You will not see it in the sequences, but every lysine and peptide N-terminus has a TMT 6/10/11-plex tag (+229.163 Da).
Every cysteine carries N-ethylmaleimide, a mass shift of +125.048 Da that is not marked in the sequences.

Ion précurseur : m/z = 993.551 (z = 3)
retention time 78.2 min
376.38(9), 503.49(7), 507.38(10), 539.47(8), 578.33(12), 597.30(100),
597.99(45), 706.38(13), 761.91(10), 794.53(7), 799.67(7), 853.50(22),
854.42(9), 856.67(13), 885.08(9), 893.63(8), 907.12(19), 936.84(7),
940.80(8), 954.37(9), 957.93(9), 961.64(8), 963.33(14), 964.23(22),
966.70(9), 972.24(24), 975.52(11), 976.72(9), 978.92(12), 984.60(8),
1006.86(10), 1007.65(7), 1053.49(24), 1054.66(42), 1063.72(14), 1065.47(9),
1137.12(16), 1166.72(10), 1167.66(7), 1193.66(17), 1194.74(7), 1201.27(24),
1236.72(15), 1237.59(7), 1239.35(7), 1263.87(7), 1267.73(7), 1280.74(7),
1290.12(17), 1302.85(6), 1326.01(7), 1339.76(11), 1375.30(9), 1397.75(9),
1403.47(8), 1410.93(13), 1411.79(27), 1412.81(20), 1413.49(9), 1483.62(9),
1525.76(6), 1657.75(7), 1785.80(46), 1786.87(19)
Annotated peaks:
597.30  b7^2
1785.80  y14
1054.66  b16-18^2
1053.49  y7
1201.27  b18^2
853.50  y5
907.12  b13^2
1786.87  y14 13C
1290.12  y19^2
1193.66  b7
1137.12  b17^2
1236.72  b19^2
963.33  b14^2
1063.72  b16^2
706.38  y4
856.67  b12^2
578.33  y3
1339.76  y20^2
507.38  y2
761.91  b10-18^2
1166.72  y8
1006.86  b15^2
376.38  y1
854.42  y5 13C
893.63  y14^2
1167.66  y8 13C
1194.74  b7 13C
1267.73  y9
799.67  b11^2
1525.76  y12
Candidate: AVTGYKDPYSGNTISLFQAMK - 99%
PTMs: only the fixed ones; Calculated mass: 2977.6192 Da; Explained intensity: 59%; Bond coverage: 14 of 20; Protein: Plectin (Plec, Q9QXS1); Position in protein: 3576-3596; Observed mass: 2977.631 Da

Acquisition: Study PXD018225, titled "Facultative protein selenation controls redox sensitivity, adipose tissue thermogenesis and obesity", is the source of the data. The sample originates from Mus musculus. Proteins were subjected to digestion with trypsin. The spectra come from LTQ Orbitrap Velos, and fragmentation was by CID. Fragments were measured at unit resolution, so match them within 0.5 m/z.